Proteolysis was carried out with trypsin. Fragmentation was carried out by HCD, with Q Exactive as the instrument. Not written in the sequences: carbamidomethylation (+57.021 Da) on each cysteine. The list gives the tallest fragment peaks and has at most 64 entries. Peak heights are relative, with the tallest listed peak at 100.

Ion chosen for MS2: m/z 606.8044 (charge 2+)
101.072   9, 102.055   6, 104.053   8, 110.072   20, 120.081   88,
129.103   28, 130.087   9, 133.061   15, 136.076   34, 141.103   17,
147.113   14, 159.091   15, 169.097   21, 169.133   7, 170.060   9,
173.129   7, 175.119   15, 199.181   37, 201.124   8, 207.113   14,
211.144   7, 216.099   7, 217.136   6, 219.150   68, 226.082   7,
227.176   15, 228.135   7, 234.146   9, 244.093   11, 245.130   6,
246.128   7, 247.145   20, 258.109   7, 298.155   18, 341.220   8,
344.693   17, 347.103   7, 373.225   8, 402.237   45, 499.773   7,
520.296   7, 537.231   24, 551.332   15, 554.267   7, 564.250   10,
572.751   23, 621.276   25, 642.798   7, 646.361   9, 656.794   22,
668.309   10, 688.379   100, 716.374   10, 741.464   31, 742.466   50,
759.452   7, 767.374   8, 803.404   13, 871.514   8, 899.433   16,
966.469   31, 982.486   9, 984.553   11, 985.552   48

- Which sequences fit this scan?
  FVYDPAFPTR, secure, 99%

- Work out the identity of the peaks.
  - immonium F, 120.081
- immonium Y, 136.076
- y1, 175.119
- a2, 219.150
- b2, 247.145
- y6++, 344.693
- y3, 373.225
- y4, 520.296
- y6, 688.379
- y7, 803.404
- y8, 966.469

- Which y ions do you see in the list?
  y1, y3, y4, y6, y7 and y8.

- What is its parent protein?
  Cytosolic purine 5'-nucleotidase (NT5C2, Q5ZIZ4, Gallus gallus), residues 89 to 98 (other genes whose proteins hold it: 1).

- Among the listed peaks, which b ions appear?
  b2.

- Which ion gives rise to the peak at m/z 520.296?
  The ion observed at m/z 520.296 is y4. It represents the last 4 residues (FPTR), charge 1+.